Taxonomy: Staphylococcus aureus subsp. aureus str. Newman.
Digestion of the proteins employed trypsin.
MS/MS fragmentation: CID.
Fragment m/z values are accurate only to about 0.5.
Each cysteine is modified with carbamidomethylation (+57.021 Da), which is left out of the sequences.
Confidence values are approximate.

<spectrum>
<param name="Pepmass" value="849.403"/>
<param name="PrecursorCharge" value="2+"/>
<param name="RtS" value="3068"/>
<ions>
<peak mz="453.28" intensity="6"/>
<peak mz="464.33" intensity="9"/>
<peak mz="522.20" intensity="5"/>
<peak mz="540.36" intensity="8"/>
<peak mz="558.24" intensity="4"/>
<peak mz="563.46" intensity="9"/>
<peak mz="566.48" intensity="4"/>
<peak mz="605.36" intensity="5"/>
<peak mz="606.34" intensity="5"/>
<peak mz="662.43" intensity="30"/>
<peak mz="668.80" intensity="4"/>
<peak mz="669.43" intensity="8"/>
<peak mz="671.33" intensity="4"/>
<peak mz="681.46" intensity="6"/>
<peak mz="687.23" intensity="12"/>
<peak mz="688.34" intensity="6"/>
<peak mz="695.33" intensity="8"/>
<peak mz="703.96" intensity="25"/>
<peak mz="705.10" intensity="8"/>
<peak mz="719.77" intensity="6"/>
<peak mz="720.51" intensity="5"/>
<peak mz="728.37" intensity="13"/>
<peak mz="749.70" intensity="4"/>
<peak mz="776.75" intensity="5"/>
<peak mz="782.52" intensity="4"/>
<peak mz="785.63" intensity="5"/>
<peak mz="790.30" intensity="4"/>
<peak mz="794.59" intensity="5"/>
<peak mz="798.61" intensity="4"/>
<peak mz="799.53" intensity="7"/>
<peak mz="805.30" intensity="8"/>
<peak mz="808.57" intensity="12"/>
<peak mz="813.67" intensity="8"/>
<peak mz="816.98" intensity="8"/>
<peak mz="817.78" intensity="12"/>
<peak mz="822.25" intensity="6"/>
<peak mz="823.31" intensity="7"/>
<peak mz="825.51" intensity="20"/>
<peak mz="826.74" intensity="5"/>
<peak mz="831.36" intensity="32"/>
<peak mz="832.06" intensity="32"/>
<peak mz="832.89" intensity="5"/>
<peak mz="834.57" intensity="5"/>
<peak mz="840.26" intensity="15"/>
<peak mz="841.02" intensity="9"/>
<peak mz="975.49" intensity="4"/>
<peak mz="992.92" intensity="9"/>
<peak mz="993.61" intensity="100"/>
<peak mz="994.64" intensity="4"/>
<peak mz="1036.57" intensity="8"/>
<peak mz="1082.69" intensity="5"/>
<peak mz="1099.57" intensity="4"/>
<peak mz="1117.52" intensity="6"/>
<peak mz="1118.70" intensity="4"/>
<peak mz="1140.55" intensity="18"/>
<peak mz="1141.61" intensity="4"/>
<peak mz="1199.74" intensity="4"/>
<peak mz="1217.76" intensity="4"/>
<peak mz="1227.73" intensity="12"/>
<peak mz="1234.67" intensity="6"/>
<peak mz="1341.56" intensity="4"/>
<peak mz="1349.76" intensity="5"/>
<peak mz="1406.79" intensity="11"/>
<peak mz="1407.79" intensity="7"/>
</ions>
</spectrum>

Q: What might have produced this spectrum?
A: EINNSM[Oxidation]PAYVVDTTK
Match probability: 0.99
Alternative assignments: none in contention

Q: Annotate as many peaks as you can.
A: 453.28 b4-H2O, 464.33 y4, 540.36 b5-H2O, 558.24 b5, 563.46 y5, 662.43 y6, 687.23 b6-H2O, 728.37 y13^2, 808.57 y7-NH3, 825.51 y7, 840.26 precursor-H2O^2, 993.61 y9, 994.64 y9 M+1, 1036.57 b9, 1117.52 b10-H2O, 1140.55 y10, 1141.61 y10 M+1, 1217.76 b11-NH3, 1227.73 y11, 1234.67 b11, 1349.76 b12